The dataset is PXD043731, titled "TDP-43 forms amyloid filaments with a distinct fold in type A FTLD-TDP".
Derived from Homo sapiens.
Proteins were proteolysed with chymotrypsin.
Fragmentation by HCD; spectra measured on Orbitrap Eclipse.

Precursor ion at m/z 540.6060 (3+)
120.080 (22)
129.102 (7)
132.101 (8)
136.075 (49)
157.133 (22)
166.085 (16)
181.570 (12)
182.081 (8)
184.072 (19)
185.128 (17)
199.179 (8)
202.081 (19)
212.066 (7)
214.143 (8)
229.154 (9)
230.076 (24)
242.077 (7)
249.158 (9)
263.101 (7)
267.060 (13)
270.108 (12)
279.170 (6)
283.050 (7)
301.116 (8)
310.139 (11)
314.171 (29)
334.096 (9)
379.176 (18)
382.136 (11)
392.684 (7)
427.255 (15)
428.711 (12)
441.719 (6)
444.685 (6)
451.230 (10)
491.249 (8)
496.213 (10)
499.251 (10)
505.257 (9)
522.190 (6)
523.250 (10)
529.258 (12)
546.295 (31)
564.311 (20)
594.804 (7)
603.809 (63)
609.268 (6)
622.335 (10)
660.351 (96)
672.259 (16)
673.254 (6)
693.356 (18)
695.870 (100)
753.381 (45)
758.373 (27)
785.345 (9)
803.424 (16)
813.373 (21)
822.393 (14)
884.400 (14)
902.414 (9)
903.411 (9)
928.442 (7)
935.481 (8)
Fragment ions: 120.080 (Imm-F); 157.133 (AL-CO internal); 166.085 (y1); 185.128 (AL internal); 202.081 (a2); 212.066 (b2-H2O); 230.076 (b2); 301.116 (b3); 451.230 (y3); 546.295 (y8++); 564.311 (y4); 594.804 (y9-H2O++); 603.809 (y9++); 660.351 (y10++); 693.356 (y5); 695.870 (y11++); 753.381 (y12++); 822.393 (y6); 935.481 (y7)
Proposed peptides:
- NDALDRLEELREF 99%
PTMs: none
Precursor mass error: +0.7 ppm
Matched intensity: 51%
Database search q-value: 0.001
Species: Homo sapiens
Precursor neutral mass: 1618.796 Da
Order not fixed by the main ion series: R11-E12